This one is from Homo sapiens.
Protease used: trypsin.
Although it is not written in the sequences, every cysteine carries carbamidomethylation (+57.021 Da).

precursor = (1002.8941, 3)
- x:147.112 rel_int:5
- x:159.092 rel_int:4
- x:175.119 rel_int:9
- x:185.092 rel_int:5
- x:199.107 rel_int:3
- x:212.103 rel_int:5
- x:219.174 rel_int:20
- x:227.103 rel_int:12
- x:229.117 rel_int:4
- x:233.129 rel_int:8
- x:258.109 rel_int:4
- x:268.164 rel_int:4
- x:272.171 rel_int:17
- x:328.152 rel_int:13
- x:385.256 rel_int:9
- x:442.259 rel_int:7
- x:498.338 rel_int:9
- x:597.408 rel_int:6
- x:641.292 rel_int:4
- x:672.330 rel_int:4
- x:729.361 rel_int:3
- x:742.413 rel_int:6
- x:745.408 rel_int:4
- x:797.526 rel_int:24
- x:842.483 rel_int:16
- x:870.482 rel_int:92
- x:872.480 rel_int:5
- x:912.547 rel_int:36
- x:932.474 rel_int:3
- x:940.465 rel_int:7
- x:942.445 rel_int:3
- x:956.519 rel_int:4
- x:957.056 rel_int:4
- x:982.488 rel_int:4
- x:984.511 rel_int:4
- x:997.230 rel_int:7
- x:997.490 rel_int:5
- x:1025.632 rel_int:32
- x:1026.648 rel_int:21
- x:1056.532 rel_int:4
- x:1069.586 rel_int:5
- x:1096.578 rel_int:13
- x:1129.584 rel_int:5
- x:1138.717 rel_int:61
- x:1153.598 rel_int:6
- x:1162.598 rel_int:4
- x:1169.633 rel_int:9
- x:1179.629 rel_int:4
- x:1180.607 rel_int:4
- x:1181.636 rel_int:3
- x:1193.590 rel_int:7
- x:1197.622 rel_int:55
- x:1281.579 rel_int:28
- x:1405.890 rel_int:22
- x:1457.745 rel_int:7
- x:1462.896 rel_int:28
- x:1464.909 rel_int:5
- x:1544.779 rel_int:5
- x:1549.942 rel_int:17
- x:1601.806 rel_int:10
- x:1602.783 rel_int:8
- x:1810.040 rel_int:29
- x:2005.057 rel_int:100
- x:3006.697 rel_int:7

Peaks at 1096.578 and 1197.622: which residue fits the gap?
The spacing of 101.044 matches threonine (T), whose residue mass is 101.048.

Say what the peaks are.
y1 = 175.119 | int. TP = 199.107 | int. GPG = 212.103 | int. PE = 227.103 | int. ID = 229.117 | int. PGL = 268.164 | y2 = 272.171 | int. PET = 328.152 | y3 = 385.256 | y4 = 498.338 | y5 = 597.408 | b14²⁺ = 729.361 | b8 = 742.413 | y7 = 797.526 | a9 = 842.483 | b9 = 870.482 | y8 = 912.547 | parent-NH3³⁺ = 997.230 | y9 = 1025.632 | b11 = 1096.578 | y10 = 1138.717 | a12 = 1169.633 | b12-H2O = 1179.629 | b12-NH3 = 1180.607 | b12 = 1197.622 | y13 = 1405.890 | b14 = 1457.745 | y14 = 1462.896 | b15 = 1544.779 | y15 = 1549.942 | b16 = 1601.806 | y17 = 1810.040

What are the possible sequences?
LVRTGGSAQPETPYSGPGLLIDSLVLLPR
Match probability: 0.99

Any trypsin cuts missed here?
Total missed: 1 (after R3).

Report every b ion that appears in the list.
b8, b9, b11, b12, b14, b15 and b16.

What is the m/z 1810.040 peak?
What appears at m/z 1810.040 is y17, namely the last 17 residues (PYSGPGLLIDSLVLLPR), charge 1+.